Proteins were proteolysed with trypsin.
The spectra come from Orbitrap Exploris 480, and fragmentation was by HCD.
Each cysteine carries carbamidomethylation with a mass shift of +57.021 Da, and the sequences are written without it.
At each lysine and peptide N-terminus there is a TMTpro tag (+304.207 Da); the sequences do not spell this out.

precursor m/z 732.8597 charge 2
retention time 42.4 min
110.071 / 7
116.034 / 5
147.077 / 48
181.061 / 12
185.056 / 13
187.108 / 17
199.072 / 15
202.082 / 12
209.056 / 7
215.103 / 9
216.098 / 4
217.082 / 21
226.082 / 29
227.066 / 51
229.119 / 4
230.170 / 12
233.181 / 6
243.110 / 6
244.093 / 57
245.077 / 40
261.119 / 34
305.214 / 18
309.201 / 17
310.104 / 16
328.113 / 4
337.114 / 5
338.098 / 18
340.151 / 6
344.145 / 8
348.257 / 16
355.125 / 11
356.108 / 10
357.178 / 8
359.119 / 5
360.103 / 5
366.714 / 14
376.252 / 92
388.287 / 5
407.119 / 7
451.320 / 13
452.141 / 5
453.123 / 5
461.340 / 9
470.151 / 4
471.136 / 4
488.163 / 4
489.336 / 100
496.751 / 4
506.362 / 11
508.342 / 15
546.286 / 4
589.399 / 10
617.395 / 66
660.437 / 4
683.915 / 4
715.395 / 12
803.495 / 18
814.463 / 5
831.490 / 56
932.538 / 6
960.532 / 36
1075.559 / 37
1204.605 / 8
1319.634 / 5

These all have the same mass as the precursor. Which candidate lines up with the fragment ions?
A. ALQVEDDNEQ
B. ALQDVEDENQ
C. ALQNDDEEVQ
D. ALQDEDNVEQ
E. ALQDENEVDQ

Answer: B
Matched b and y ions by option: 6 for A, 9 for B, 4 for C, 4 for D and 4 for E.

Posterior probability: 99%
Marked peaks:
  147.08 y1+
  187.11 internal DV-CO
  215.10 internal DV
  217.08 internal ED-CO
  227.07 internal ED-H2O
  229.12 internal VE
  243.11 y2-H2O+
  244.09 y2-NH3+
  245.08 internal ED
  261.12 y2+
  305.21 whole tag
  344.15 internal DVE
  348.26 a1+
  357.18 internal LQD
  359.12 internal DEN
  376.25 b1+
  461.34 a2+
  488.16 y4-NH3+
  489.34 b2+
  589.40 a3+
  617.40 b3+
  715.40 b4-NH3+
  803.50 a5+
  814.46 b5-NH3+
  831.49 b5+
  932.54 a6+
  960.53 b6+
  1075.56 b7+
  1204.61 b8+